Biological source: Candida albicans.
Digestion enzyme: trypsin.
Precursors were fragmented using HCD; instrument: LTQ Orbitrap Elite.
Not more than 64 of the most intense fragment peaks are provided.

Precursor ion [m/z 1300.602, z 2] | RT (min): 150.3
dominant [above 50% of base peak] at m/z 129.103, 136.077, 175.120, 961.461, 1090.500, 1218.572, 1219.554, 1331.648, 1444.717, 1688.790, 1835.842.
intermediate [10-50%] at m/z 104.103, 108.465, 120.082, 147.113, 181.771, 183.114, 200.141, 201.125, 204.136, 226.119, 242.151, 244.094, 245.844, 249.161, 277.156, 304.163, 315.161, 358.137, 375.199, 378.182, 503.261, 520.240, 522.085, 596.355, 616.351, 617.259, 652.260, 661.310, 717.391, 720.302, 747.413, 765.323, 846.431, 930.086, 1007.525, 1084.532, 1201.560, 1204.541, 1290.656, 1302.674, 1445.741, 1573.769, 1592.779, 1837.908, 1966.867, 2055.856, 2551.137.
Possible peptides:
  LYNENMFDELLQEDETIQAER | very strong, 99%
PTMs: none | Formula: C111H170N28O42S | Calculated mass: 2599.1748 Da | Matched intensity: 60% | Cleavages seen: 17 of 20 | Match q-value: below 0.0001 | Observed mass: 2599.189 Da
Fragment ions: 120.082 (imm F), 136.077 (imm Y), 175.120 (y1+), 242.151 (int. LQ), 244.094 (int. NE), 249.161 (a2+), 277.156 (b2+), 304.163 (y2+), 358.137 (int. NEN), 375.199 (y3+), 503.261 (y4+), 520.240 (b4+), 616.351 (y5+), 617.259 (b5-NH3+), 717.391 (y6+), 765.323 (b6+), 846.431 (y7+), 961.461 (y8+), 1090.500 (y9+), 1218.572 (y10+), 1331.648 (y11+), 1444.717 (y12+), 1573.769 (y13+), 1688.790 (y14+), 1835.842 (y15+)